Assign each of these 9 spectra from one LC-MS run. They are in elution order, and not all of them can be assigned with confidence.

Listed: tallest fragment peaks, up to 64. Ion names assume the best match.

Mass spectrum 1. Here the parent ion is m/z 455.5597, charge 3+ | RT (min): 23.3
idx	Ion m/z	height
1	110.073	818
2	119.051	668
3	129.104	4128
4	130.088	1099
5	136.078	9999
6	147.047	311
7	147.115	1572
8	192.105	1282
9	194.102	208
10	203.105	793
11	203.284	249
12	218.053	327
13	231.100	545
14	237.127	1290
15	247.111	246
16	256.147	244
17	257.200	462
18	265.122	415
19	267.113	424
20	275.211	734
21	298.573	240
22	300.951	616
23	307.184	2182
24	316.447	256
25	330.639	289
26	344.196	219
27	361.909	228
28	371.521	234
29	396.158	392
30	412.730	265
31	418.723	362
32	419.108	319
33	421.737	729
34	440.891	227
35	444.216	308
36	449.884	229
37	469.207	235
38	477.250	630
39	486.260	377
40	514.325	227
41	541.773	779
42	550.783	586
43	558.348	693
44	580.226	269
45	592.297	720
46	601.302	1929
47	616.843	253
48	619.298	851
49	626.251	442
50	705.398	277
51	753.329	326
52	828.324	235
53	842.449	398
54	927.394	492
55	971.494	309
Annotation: 110.07: imm. H | 129.10: y1-18 | 130.09: y1-17 | 136.08: imm. Y | 147.12: y1 | 203.11: internal-TE-28 | 231.10: internal-TE | 237.13: a2 | 247.11: b2-18 | 257.20: y2-18 | 265.12: b2 | 267.11: internal-EH | 275.21: y2 | 330.64: b5^2 | 344.20: y5-18^2 | 396.16: internal-EEH | 412.73: y6-18^2 | 421.74: y6^2 | 449.88: parent-17^3 | 477.25: y7-18^2 | 486.26: y7^2 | 541.77: y8-18^2 | 550.78: y8^2 | 558.35: y4-18 | 592.30: y9-18^2 | 601.30: y9^2 | 705.40: y5 | 842.45: y6 | 971.49: y7
Interpretation: YTEEHEW(+15.99)VKK
Probability: 0.70
Alternatives: none of these 0.30

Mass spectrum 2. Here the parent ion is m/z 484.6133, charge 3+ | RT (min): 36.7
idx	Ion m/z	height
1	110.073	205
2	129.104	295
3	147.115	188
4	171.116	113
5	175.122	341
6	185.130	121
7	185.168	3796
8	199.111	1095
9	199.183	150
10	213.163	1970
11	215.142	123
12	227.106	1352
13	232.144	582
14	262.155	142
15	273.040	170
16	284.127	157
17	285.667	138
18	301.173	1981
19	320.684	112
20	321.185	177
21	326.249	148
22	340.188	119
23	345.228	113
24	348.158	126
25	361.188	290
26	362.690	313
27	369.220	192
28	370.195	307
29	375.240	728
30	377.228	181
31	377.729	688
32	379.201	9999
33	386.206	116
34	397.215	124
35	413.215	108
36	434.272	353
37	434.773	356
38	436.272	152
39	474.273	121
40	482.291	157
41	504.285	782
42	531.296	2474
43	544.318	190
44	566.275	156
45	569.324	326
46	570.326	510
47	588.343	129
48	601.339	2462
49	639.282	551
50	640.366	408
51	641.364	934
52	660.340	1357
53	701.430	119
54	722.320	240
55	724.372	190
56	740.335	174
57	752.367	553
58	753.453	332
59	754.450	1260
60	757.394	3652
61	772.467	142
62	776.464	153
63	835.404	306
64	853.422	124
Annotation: 110.07: imm. H | 129.10: y1-18 | 147.12: y1 | 285.67: y5-18^2 | 340.19: b6^2 | 377.73: y7-18^2 | 434.27: y8-18^2 | 434.77: y8-18^2 M+1 | 566.28: b5 | 588.34: y5 | 701.43: y6 | 754.45: y7-18 | 772.47: y7
Interpretation: NDKAHLALAQELK selected as M+1
Probability: 0.65
Alternatives: none of these 0.35

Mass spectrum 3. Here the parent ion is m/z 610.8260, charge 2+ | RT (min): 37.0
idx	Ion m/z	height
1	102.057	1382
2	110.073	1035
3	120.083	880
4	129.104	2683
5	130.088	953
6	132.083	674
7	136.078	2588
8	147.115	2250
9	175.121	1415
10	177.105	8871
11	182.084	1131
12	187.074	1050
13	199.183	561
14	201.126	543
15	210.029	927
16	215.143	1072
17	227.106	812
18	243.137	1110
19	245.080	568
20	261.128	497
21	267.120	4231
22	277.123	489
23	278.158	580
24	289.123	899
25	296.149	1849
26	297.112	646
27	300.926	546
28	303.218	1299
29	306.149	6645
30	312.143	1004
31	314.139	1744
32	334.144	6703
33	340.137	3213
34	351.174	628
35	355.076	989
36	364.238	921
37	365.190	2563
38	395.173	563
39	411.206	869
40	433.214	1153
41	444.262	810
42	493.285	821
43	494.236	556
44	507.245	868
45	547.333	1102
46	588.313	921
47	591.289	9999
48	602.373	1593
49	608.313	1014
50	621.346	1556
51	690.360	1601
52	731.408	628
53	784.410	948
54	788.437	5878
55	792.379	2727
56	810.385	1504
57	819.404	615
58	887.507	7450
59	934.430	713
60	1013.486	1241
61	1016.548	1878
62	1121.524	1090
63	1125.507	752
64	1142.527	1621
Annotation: 102.06: imm. E | 120.08: imm. F | 175.12: y1 | 177.11: a1 | 303.22: y2 | 306.15: a2 | 334.14: b2 | 433.21: b3 | 444.26: y8^2 | 602.37: y5 | 731.41: y6 | 788.44: y7 | 887.51: y8 | 1016.55: y9
Interpretation: (+57.02)-FEVGEGIEKR
Probability: 0.85
Alternatives: none of these 0.15

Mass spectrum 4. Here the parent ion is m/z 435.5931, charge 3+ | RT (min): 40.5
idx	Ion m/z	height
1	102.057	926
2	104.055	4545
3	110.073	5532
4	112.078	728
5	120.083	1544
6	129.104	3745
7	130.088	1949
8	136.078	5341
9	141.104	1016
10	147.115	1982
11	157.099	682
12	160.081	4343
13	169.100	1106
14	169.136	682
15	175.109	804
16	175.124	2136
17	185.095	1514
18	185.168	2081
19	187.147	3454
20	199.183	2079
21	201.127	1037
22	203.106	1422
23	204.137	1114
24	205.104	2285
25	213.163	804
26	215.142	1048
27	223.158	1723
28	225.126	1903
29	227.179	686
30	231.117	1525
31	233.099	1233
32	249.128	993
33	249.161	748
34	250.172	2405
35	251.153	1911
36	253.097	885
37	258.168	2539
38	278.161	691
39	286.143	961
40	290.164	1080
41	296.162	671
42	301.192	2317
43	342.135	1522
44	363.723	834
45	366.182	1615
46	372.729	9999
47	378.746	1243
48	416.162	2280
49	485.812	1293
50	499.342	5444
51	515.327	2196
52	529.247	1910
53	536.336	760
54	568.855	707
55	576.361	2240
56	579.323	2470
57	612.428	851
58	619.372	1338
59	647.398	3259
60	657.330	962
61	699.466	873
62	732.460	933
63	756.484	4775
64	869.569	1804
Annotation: 104.06: imm. M | 175.12: y1 | 205.10: a2 | 233.10: b2 | 250.17: y4^2 | 378.75: y7^2 | 485.81: y9^2 | 499.34: y4 | 536.34: y10^2 | 612.43: y5 | 699.47: y6 | 756.48: y7 | 869.57: y8
Interpretation: MTTTLGSLPVKR selected as M+1
Probability: 0.99
Alternatives: none

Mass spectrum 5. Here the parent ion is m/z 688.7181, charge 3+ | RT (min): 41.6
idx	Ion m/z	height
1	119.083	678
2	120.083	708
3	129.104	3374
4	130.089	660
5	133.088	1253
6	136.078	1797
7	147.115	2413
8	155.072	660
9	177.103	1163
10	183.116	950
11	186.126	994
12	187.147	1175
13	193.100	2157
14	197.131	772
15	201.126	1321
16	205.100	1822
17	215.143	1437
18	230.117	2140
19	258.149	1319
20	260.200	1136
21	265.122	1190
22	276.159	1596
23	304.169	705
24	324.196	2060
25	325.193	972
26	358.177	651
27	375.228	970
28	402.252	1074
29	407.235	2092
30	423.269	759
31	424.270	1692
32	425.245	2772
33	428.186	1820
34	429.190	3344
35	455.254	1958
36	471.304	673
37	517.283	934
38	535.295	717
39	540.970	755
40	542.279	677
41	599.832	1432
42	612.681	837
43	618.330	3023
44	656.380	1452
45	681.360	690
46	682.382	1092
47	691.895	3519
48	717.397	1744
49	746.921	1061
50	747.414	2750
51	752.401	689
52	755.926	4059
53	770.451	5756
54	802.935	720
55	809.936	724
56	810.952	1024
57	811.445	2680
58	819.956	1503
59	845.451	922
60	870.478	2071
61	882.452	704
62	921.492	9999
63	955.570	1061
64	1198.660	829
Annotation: no ion series assigned
Interpretation: none found

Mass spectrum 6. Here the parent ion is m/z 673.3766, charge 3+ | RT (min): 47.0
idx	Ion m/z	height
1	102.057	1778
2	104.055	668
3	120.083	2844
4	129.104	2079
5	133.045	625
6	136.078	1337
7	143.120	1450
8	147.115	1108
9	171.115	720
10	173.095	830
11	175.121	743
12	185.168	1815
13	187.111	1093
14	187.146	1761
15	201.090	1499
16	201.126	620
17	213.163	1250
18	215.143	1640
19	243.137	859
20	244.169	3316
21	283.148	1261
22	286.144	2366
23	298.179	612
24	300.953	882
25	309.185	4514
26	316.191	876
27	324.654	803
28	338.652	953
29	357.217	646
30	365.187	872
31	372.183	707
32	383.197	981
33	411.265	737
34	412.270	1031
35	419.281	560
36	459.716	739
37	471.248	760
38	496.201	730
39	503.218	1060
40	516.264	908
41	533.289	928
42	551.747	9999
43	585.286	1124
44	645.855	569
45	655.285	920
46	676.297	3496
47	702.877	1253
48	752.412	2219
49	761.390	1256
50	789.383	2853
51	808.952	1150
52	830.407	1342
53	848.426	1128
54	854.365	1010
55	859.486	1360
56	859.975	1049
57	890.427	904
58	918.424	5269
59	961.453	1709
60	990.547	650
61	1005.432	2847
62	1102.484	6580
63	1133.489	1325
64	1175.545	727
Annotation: 102.06: a1 | 129.10: y1-18 | 136.08: imm. Y | 147.12: y1 | 173.10: a2 | 201.09: b2 | 383.20: b4-18 | 645.86: y11^2 | 702.88: y12^2 | 752.41: y13^2 | 808.95: y14^2 | 859.49: y15^2 | 990.55: y8
Interpretation: EAVTLVNSVNPYRIEGQK selected as M+1
Probability: 0.90
Alternatives: none

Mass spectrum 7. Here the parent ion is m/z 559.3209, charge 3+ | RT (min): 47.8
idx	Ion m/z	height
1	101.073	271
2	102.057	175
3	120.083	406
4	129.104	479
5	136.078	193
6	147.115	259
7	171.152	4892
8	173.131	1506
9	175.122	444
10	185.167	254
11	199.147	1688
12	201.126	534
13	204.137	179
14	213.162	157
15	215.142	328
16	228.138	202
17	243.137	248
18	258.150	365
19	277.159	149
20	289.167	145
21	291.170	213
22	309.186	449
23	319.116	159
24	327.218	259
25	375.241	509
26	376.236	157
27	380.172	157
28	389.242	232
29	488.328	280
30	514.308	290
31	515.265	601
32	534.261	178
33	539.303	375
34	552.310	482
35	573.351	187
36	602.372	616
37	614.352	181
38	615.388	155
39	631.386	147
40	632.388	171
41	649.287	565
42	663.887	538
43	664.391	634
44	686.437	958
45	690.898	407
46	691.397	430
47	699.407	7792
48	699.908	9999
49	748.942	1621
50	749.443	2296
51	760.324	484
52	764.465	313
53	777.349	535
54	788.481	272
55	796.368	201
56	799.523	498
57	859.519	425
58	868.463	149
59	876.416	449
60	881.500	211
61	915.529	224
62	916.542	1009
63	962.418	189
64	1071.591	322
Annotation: 101.07: imm. Q | 129.10: y1-18 | 147.12: y1 | 204.14: y2 | 291.17: y3 | 380.17: y7-18^2 | 534.26: y5 | 649.29: y6 | 686.44: b6 | 691.40: y13-18^2 | 760.32: y7-17 | 777.35: y7 | 799.52: b7 | 876.42: y8
Interpretation: M(+15.99)KLILAIVQDQDSGK selected as M+1
Probability: 0.90
Alternatives: none

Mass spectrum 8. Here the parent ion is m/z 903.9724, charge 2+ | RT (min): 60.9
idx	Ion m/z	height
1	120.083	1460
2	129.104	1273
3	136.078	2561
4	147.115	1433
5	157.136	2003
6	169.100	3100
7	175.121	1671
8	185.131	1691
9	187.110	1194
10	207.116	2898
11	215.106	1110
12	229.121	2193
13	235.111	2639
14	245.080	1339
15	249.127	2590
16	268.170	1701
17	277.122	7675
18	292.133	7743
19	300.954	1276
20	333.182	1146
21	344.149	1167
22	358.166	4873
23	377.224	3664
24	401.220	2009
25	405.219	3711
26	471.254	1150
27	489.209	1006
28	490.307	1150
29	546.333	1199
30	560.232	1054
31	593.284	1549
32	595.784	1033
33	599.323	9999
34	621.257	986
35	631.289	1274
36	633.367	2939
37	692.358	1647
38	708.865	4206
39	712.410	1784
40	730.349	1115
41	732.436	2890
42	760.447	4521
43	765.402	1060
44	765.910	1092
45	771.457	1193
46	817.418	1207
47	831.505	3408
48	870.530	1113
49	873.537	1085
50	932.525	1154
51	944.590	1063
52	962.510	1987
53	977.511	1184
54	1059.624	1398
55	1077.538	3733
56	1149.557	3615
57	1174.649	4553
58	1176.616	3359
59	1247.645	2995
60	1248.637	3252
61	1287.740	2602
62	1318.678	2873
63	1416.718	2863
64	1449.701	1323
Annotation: 120.08: imm. F | 129.10: y1-18 | 147.12: y1 | 249.13: a2 | 277.12: b2 | 593.28: y5 | 692.36: y6 | 708.87: y13^2 | 765.40: y14^2 | 765.91: y14^2 M+1 | 977.51: y8 | 1149.56: y10 | 1248.64: y11 | 1416.72: y13
Interpretation: FELPAVGDWVVTDETK selected as M+1
Probability: 0.90
Alternatives: none

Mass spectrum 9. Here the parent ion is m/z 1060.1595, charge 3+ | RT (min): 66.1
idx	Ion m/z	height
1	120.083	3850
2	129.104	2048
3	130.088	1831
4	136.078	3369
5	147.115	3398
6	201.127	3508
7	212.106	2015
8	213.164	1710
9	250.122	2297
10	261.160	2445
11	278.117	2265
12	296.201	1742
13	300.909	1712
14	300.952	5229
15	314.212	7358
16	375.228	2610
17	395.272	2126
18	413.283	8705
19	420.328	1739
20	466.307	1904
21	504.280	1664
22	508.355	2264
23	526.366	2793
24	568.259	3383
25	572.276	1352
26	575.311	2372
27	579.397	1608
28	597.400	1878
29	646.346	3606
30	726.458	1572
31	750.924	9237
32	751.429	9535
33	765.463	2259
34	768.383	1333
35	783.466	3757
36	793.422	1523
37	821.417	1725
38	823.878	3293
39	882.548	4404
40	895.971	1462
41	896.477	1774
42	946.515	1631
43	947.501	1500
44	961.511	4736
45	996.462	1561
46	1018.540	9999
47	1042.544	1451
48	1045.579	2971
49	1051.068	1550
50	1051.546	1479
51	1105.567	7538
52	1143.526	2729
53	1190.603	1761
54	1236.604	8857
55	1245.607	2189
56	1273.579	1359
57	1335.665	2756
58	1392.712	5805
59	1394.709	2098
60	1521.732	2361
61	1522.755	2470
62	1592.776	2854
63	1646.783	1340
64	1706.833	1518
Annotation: 120.08: imm. F | 129.10: y1-18 | 130.09: y1-17 | 136.08: imm. Y | 147.12: y1 | 568.26: y4 | 572.28: y9^2 | 768.38: y6 | 823.88: y13^2 | 996.46: y8 | 1143.53: y9
Interpretation: M(+15.99)YDNSALIELFDTPNYEFNNTVC(+57.02)NFK selected as M+3
Probability: 0.55
Alternatives: none of these 0.45

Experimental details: Experimental condition: material: bacterial cells; medium: meat simulation medium; time: exponential growth phase. Peptides were generated by digestion with trypsin. The spectra come from Q Exactive HF-X, and fragmentation was by HCD.